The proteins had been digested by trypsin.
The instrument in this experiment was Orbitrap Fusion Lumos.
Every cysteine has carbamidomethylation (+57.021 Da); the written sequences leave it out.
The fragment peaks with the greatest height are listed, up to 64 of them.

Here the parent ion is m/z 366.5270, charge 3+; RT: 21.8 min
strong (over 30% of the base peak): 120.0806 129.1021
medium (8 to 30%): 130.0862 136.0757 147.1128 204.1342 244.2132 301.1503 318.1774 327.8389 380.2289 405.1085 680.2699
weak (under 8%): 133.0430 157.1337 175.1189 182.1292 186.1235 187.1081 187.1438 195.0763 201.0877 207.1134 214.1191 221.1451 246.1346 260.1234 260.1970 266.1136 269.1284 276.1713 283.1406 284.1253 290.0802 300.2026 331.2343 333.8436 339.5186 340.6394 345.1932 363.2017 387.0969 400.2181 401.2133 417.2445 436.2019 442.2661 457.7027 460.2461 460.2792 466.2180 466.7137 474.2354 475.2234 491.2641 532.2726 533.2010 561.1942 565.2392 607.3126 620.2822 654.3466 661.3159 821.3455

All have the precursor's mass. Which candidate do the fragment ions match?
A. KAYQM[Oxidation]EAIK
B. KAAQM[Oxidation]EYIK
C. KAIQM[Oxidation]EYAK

A. Tally of matched b and y ions: 8 for A, 2 for B and 2 for C.

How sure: confident
Annotated peaks:
y1-H2O: 129.1021
y1-NH3: 130.0862
imm. Y: 136.0757
y1: 147.1128
b2-H2O: 182.1292
b4++: 246.1346
y2: 260.1970
y3: 331.2343
b3-H2O: 345.1932
b3: 363.2017
y4-H2O: 442.2661
y4: 460.2792
b4-NH3: 474.2354
b4: 491.2641
y5: 607.3126
b5-H2O: 620.2822
b7-NH3: 821.3455
Probable second peptide in the scan: FKCEDVNGK (3+, m/z 366.17): y2 204.1342, b2 276.1713, y3 318.1774, y4 417.2445, b3 436.2019, y5 532.2726, y6 661.3159, b5 680.2699